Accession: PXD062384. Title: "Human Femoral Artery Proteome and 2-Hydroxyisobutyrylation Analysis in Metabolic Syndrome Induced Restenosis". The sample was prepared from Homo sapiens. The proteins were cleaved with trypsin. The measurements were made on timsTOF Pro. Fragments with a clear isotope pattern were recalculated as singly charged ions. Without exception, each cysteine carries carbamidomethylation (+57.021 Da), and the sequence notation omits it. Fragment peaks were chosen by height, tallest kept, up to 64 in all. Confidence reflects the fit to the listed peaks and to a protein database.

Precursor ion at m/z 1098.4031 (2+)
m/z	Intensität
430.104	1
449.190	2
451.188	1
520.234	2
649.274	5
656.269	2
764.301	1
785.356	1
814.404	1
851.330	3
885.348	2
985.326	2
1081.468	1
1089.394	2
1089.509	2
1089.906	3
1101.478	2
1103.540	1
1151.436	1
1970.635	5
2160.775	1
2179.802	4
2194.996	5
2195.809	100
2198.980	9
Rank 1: LLCN[Ammonia-loss]GDNDCGDQSDEANCR
Confidence: long shot, 30%
Other possibilities: LLCNGDN[Ammonia-loss]DCGDQSDEANCR (long shot, 10%)
Ion assignments, assuming the first: 449.190 is y3 | 520.234 is y4 | 649.274 is y5 | 656.269 is b6 | 764.301 is y6 | 851.330 is y7 | 885.348 is b8 | 985.326 is y17(2+) | 1089.394 is precursor-H2O(2+) | 1089.906 is precursor-NH3(2+) | 1151.436 is y10 | 2195.809 is precursor